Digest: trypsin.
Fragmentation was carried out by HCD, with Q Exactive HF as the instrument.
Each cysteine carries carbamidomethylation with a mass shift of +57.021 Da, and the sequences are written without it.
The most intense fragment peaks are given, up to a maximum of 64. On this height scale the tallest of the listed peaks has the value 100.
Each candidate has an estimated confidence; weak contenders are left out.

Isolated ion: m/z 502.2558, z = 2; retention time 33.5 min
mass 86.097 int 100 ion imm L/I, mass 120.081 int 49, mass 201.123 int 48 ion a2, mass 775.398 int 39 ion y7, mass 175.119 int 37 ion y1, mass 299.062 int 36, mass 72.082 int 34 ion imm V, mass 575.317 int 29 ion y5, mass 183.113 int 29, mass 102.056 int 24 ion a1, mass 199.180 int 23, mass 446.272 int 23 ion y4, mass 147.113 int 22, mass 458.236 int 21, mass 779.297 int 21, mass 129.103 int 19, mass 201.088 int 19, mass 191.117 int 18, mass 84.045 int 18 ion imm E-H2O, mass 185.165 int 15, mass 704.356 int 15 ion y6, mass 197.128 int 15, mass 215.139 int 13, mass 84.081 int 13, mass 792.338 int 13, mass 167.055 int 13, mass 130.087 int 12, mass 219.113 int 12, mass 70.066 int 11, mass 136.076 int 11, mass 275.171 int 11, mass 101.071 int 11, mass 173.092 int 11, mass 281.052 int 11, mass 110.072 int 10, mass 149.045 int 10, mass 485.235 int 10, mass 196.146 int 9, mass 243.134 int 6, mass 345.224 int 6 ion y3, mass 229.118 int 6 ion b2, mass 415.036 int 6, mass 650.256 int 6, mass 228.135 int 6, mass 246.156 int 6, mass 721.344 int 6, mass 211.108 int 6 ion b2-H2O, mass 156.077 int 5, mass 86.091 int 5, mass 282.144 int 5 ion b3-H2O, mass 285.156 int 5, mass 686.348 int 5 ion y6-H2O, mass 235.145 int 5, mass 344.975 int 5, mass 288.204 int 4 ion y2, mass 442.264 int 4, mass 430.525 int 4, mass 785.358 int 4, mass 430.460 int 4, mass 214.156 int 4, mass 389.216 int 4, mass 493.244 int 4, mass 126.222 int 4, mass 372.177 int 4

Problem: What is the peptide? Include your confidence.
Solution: EVAEETGIR
P(correct): 0.99
Other candidates: nothing close

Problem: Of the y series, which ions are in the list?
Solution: y1, y2, y3, y4, y5, y6 and y7.